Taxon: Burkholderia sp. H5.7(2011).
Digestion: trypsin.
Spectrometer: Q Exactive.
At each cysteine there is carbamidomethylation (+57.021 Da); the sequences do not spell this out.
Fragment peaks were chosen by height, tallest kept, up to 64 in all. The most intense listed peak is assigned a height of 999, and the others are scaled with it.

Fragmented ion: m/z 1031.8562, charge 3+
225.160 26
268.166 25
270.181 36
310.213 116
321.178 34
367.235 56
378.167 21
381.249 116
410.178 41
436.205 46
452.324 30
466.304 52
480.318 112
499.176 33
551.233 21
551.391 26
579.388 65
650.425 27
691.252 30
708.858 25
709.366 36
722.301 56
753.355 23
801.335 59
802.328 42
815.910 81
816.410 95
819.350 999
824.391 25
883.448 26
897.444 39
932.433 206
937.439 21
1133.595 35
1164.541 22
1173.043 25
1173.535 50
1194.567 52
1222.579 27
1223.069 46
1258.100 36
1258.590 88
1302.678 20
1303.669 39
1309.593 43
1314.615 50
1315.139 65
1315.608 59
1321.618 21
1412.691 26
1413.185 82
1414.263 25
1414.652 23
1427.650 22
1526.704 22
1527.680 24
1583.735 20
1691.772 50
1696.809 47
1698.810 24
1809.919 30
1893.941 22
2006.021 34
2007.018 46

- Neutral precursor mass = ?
  The value is 3092.547 Da, the product of (m/z − 1.00728) and 3.

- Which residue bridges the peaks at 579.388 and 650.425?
  Difference 71.037, in line with alanine (A) (residue mass 71.037).

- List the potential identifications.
  LGVPVIAVVDTNHSPEGVDYVIPGNDDSSK, very strong

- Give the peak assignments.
  * 268.166 = internal IPG
* 270.181 = b3
* 310.213 = internal PVI
* 321.178 = y3
* 367.235 = b4
* 378.167 = internal VDY
* 381.249 = internal PVIA
* 410.178 = y8++
* 436.205 = y4
* 466.304 = b5
* 480.318 = internal PVIAV
* 499.176 = internal PGNDD
* 551.233 = y5
* 551.391 = a6
* 579.388 = b6
* 650.425 = b7
* 722.301 = y7
* 801.335 = y8-H2O
* 802.328 = y8-NH3
* 819.350 = y8
* 932.433 = y9
* 1173.043 = y22++
* 1173.535 = y22++ 13C
* 1194.567 = y11
* 1222.579 = y23++
* 1309.593 = y12
* 1314.615 = y25++
* 1412.691 = y27++
* 1413.185 = y27++ 13C
* 1691.772 = y16